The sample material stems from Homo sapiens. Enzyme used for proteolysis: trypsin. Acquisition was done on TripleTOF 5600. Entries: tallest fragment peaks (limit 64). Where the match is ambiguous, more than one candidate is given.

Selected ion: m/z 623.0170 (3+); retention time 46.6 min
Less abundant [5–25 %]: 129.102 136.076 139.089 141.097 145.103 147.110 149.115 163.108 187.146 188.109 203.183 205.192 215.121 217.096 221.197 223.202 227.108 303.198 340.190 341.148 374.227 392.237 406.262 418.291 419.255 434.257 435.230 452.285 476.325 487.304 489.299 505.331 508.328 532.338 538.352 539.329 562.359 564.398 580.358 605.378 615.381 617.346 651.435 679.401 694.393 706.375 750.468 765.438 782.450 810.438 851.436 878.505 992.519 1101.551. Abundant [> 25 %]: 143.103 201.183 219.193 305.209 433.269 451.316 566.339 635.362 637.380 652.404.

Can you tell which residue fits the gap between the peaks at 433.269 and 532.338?
The difference is 99.069, which corresponds to valine (V), residue mass 99.068.

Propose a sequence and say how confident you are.
[iTRAQ8plex]-QVM[Oxidation]MFSATLSK[iTRAQ8plex]
Estimated confidence: 0.85
Other contenders: [iTRAQ8plex]-QVMM[Oxidation]FSATLSK[iTRAQ8plex] (0.10)
The peaks do not settle the modification site.

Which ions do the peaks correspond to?
433.269 → b1
451.316 → y1
532.338 → b2
538.352 → y2
617.346 → prec-17^3+
651.435 → y3

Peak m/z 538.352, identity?
m/z 538.352 is due to y2, that is, the last 2 residues (SK), charge 1+.